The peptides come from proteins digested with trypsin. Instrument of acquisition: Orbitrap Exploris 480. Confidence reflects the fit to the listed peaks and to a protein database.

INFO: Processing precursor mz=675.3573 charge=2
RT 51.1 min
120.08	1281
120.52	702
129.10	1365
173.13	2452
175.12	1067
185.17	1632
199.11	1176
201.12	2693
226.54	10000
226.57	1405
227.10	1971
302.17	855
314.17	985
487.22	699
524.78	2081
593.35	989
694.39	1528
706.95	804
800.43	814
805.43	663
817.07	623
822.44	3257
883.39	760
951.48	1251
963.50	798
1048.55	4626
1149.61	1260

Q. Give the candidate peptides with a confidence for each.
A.
#1 SLTPEQTAAYLR, secure

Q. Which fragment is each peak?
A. 175.12 -> y_1 | 593.35 -> y_5 | 694.39 -> y_6 | 822.44 -> y_7 | 951.48 -> y_8 | 1048.55 -> y_9 | 524.78 -> y_9++ | 1149.61 -> y_10 | 201.12 -> b_2 | 302.17 -> b_3 | 805.43 -> y_7-NH3 | 173.13 -> a_2 | 199.11 -> int. TP | 227.10 -> int. PE

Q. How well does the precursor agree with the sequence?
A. Theoretical m/z 675.3566; mass error +1.0 ppm.

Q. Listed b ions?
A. b2 and b3.

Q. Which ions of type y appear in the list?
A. y1, y5, y6, y7, y8, y9 and y10.